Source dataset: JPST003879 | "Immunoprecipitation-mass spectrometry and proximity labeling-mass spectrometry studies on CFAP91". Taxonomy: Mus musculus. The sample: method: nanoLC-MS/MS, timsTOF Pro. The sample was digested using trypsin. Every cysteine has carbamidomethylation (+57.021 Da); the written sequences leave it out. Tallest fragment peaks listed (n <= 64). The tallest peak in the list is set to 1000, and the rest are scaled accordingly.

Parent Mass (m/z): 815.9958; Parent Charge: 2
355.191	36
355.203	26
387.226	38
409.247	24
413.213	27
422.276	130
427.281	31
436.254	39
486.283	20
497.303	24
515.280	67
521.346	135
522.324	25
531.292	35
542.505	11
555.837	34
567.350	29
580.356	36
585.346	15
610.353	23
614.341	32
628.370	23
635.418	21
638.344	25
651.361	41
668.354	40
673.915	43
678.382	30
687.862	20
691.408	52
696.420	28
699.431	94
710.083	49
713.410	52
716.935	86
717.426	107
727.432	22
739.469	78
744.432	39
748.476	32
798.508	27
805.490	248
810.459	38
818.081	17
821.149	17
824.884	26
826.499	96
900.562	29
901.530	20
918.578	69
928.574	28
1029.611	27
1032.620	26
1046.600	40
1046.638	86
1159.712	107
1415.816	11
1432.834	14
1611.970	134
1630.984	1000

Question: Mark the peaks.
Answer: 422.276 is y3, 521.346 is y4, 748.476 is y6, 805.490 is y7, 918.578 is y8, 1046.638 is y9, 1159.712 is y10, 580.356 is y10(2+), 1432.834 is y13, 716.935 is y13(2+), 713.410 is b7, 826.499 is b8, 1029.611 is y9-NH3, 1415.816 is y13-NH3, 355.203 is b4-H2O, 567.350 is b6-H2O, 798.508 is a8, 1630.984 is parent, 413.213 is QLGN internal

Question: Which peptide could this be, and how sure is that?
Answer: VVSSVLQLGNIVFKK (0.99)